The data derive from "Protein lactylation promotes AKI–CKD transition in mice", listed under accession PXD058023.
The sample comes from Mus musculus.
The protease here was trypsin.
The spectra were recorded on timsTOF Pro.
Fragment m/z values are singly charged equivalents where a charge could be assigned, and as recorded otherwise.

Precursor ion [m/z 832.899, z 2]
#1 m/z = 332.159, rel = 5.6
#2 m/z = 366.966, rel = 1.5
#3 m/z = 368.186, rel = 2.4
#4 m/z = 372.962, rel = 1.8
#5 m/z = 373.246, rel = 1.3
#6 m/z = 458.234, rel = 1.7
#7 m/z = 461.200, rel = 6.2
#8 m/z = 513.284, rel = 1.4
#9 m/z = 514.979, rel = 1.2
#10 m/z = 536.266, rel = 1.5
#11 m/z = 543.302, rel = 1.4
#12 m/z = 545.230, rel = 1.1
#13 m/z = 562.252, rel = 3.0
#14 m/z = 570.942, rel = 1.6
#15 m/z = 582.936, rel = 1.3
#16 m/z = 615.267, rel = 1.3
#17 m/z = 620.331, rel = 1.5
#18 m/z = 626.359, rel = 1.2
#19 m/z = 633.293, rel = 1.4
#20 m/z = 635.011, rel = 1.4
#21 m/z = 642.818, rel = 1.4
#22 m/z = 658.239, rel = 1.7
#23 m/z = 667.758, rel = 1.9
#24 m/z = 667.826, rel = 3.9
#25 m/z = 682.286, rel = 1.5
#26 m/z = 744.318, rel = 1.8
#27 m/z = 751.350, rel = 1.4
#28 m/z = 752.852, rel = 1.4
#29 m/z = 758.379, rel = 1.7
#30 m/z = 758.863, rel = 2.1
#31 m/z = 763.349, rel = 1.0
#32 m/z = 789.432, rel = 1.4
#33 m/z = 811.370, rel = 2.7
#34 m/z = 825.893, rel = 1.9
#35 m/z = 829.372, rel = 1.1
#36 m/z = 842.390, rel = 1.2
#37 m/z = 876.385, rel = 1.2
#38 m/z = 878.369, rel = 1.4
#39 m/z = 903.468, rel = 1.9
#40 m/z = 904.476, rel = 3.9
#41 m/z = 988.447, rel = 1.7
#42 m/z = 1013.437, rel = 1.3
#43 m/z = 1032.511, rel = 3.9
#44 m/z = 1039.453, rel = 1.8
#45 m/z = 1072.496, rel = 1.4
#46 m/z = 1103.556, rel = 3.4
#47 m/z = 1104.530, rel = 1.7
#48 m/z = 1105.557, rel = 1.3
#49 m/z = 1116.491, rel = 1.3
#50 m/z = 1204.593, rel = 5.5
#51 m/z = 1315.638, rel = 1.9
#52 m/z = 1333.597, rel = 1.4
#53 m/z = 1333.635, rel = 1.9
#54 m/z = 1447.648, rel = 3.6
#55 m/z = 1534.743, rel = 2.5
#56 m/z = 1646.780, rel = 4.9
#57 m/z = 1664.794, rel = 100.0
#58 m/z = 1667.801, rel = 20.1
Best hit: MK[Lactyl]ETAENYLGHTAK
ID confidence: moderate, 75%
Labelled peaks: 332.16 b2, 461.20 b3, 513.28 y5, 545.23 b4-NH3, 562.25 b4, 626.36 y6, 633.29 b5, 744.32 b6-H2O, 751.35 b13-NH3^2, 758.38 y13-H2O^2, 758.86 y13-NH3^2, 789.43 y7, 876.39 b7, 903.47 y8, 1032.51 y9, 1039.45 b8, 1103.56 y10, 1204.59 y11, 1315.64 y12-H2O, 1333.64 y12, 1447.65 b12, 1664.79 prec